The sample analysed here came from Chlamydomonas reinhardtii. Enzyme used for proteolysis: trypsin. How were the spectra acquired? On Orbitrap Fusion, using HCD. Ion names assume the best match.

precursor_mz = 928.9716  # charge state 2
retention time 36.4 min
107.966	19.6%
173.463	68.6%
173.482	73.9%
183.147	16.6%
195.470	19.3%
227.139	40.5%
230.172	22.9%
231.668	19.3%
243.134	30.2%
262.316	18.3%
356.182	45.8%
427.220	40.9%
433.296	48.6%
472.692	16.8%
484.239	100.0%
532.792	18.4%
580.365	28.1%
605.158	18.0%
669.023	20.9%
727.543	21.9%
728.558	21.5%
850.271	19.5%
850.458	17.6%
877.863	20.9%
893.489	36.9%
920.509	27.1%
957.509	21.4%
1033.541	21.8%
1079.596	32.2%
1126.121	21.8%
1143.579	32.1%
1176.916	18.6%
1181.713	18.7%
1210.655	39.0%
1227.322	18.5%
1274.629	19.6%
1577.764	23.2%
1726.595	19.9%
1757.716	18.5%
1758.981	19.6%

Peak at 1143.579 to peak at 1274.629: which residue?
The spacing comes out at 131.050. That corresponds to methionine (M), residue mass 131.040.

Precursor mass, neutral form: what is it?
From (m/z − 1.00728) × 2 we get 1855.929 Da.

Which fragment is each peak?
433.30 y2 +GK[TMT6plex], 580.37 y3 +F, 1143.58 y8, 1274.63 y9 +M, 227.14 b2 +[Acetyl]-AL, 356.18 b3 +E, 427.22 b4 +A, 484.24 b5 +G, 893.49 y6-CH4SO, 1079.60 y8-CH4SO, 230.17 intact tag

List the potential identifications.
[Acetyl]-ALEAGVMSVTM[Oxidation]EFGK[TMT6plex] - firm

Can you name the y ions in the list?
y2, y3, y8 and y9.

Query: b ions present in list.
b2, b3, b4 and b5.